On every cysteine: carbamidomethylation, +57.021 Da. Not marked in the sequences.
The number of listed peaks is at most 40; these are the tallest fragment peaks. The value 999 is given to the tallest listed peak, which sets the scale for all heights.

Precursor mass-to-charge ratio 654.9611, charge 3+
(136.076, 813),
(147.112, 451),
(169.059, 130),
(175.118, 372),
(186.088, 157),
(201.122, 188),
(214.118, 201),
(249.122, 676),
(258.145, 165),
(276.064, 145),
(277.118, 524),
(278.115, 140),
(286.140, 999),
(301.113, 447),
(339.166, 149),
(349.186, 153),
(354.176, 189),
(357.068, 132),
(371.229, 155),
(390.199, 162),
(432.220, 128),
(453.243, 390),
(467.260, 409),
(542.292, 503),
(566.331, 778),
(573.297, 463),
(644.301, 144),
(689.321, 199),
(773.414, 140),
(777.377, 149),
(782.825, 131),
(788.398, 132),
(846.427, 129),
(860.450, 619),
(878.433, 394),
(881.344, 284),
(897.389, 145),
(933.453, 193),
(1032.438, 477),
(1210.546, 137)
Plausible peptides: {"IGDLCDENDASSISHTTK": 0.90}
PTMs: only the fixed ones
Molecular formula: C78H127N23O34S
Theoretical neutral mass: 1961.8636 Da
Precursor mass error: -1.1 ppm
Share of listed intensity explained: 28%
Backbone bonds with an ion: 6 of 17
Source protein: DEP domain-containing mTOR-interacting protein (TRIADDRAFT_58260, B3S1B0)
Protein positions: 215-232
Observed mass: 1961.861 Da
Annotation: 147.112 y1; 258.145 a3; 286.140 b3; 301.113 int(NDA); 573.297 y5; 773.414 y7; 782.825 y14++; 860.450 y8

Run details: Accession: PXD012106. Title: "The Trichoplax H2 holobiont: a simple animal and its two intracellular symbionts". Sample source (organism): Trichoplax sp. H2. Conditions of this sample: material: whole animals. Peptides were produced with trypsin as the protease. Run on Q Exactive, fragmented with HCD.